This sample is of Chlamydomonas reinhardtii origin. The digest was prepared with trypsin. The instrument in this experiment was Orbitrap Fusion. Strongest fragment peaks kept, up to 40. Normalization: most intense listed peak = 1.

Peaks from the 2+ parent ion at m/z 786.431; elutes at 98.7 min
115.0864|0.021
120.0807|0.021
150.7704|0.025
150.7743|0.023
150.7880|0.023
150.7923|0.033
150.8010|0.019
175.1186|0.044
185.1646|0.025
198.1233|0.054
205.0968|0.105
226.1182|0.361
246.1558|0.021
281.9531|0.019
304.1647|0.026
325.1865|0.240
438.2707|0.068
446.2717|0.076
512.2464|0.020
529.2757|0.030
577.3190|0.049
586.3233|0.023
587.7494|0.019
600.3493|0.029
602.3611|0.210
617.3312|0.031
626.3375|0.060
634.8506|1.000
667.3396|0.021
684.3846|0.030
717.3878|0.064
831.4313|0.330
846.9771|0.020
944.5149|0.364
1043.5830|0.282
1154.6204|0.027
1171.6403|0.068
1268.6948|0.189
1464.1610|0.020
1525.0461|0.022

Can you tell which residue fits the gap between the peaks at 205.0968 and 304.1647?
The difference is 99.0679, which corresponds to valine (V), residue mass 99.0684.

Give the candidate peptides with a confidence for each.
FGVPQVINDGVSIAR 99%

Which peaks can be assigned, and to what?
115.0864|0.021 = none
120.0807|0.021 = immonium F
150.7704|0.025 = none
150.7743|0.023 = none
150.7880|0.023 = none
150.7923|0.033 = none
150.8010|0.019 = none
175.1186|0.044 = y1
185.1646|0.025 = none
198.1233|0.054 = internal PQ-CO
205.0968|0.105 = b2
226.1182|0.361 = internal PQ
246.1558|0.021 = y2
281.9531|0.019 = none
304.1647|0.026 = b3
325.1865|0.240 = internal VPQ
438.2707|0.068 = internal PQVI
446.2717|0.076 = y4
512.2464|0.020 = b5-NH3
529.2757|0.030 = b5
577.3190|0.049 = y11-H2O^2
586.3233|0.023 = y11^2
587.7494|0.019 = none
600.3493|0.029 = none
602.3611|0.210 = y6
617.3312|0.031 = none
626.3375|0.060 = y12-NH3^2
634.8506|1.000 = y12^2
667.3396|0.021 = internal PQVIND
684.3846|0.030 = y13^2
717.3878|0.064 = y7
831.4313|0.330 = y8
846.9771|0.020 = none
944.5149|0.364 = y9
1043.5830|0.282 = y10
1154.6204|0.027 = y11-NH3
1171.6403|0.068 = y11
1268.6948|0.189 = y12
1464.1610|0.020 = none
1525.0461|0.022 = none

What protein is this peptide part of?
SRCR domain-containing protein (CHLRE_04g231222v5, A0A2K3DUZ4), residues 77 to 91.

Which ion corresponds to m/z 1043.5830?
The peak at m/z 1043.5830 is y10: the last 10 residues (VINDGVSIAR), charge 1+.

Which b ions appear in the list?
b2, b3 and b5.

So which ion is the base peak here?
The peak at m/z 634.8506 is y12^2: the last 12 residues (PQVINDGVSIAR), charge 2+.